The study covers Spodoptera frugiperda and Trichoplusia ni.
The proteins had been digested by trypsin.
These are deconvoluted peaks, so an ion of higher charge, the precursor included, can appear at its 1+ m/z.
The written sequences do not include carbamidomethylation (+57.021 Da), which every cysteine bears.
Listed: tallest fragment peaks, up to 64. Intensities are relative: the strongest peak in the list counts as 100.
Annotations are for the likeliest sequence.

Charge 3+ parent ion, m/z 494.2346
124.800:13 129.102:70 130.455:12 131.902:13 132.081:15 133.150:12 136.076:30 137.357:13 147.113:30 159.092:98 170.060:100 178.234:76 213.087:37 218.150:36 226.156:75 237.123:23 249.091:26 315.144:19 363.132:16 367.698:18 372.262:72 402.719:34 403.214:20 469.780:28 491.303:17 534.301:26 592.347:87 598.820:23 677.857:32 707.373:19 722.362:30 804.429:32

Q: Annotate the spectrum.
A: 147.113 = y1 +K, 372.262 = y3 +PK, 592.347 = y5 +GY, 707.373 = y6 +D, 804.429 = y7 +P, 402.719 = y7²⁺, 315.144 = b2 +WQ, 129.102 = y1-H2O, 363.132 = int. TM[+15.9949]N, 136.076 = imm Y, 159.092 = imm W

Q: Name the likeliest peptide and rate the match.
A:
1) WQTM[+15.9949]NPDGYPKK	99%

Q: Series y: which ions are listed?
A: y1, y3, y5, y6 and y7.